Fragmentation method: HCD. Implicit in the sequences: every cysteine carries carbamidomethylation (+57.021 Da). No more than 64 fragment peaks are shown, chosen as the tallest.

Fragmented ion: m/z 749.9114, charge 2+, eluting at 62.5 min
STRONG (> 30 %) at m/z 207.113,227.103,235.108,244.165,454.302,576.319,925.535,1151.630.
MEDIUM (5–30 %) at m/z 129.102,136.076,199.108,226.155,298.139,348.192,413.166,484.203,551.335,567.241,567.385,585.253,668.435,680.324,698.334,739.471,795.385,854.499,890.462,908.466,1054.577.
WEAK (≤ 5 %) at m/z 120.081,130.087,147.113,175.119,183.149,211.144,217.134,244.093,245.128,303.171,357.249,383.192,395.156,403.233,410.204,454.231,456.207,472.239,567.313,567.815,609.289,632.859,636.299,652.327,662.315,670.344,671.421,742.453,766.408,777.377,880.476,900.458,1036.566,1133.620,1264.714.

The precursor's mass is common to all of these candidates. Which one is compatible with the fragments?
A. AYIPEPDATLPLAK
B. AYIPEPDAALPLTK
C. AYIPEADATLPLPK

C: AYIPEADATLPLPK. Compare the matched b and y ions: 9 for A, 9 for B and 16 for C.

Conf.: 99%
Fragment annotation:
y(11) 1151.630
b(2) 235.108
y(11)^2 576.319
a(2) 207.113
y(2) 244.165
y(4) 454.302
y(9) 925.535
internal PE 227.103
immonium Y 136.076
internal PE-CO 199.108
internal PEAD 413.166
y(7) 739.471
internal PEA 298.139
y(10) 1054.577
y(8) 854.499
y(6) 668.435
y(5) 567.385
y(2)-H2O 226.155
internal PEADA 484.203
internal PEADAT 585.253
y(1)-H2O 129.102
b(3) 348.192
y(12)^2 632.859
y(1) 147.113
internal IP 211.144
internal IP-CO 183.149
y(11)-H2O^2+i 567.815
y(11)-H2O 1133.620
y(3) 357.249
y(10)-H2O 1036.566
y(11)-H2O^2 567.313
y(12) 1264.714
y(1)-NH3 130.087